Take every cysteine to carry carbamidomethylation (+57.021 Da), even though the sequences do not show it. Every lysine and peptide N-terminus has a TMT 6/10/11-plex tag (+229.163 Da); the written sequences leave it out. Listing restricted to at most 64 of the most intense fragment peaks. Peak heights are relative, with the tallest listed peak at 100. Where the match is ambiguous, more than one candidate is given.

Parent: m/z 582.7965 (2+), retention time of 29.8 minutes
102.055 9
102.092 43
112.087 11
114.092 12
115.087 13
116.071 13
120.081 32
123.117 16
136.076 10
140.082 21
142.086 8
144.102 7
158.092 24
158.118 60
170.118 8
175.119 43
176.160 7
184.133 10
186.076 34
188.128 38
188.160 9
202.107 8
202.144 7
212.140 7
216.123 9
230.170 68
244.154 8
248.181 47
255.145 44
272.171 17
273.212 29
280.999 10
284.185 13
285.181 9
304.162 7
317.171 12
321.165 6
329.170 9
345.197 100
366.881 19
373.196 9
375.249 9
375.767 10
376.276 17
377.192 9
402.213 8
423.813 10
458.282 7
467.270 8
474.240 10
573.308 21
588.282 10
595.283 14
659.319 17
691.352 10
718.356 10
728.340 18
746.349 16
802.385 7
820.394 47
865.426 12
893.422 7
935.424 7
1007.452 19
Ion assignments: 175.119 y1, 272.171 y2, 691.352 y6, 820.394 y7, 345.197 b1, 474.240 b2, 588.282 b3, 659.319 b4, 746.349 b5, 893.422 b6, 158.092 y1-NH3, 255.145 y2-NH3, 402.213 y3-NH3, 802.385 y7-H2O, 728.340 b5-H2O, 718.356 a5, 865.426 a6, 102.055 Imm-E, 112.087 Imm-R-NH3, 120.081 Imm-F, 230.170 tag ion
Sequence: N[Deamidated]ENASFPR (almost certain)
Modified residues: deamidation on N1
Molecular formula: C47[13C]4H78N13[15N]O17
Species: Mus musculus
Neutral mass: 1163.578 Da

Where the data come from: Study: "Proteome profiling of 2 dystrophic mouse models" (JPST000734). The biological source of the sample is Mus musculus. The sample: strain: C57BL/6 background; material: tibialis anterior muscle; health: mixed: healthy and Duchenne muscular dystrophy models; time: 16 weeks of age; multiplexed genotypes: wild type, mdx, mdx52 (3 mice each); fraction: IEF fraction 16. The peptides result from digestion with trypsin. Fragmentation: HCD; instrument: Q Exactive.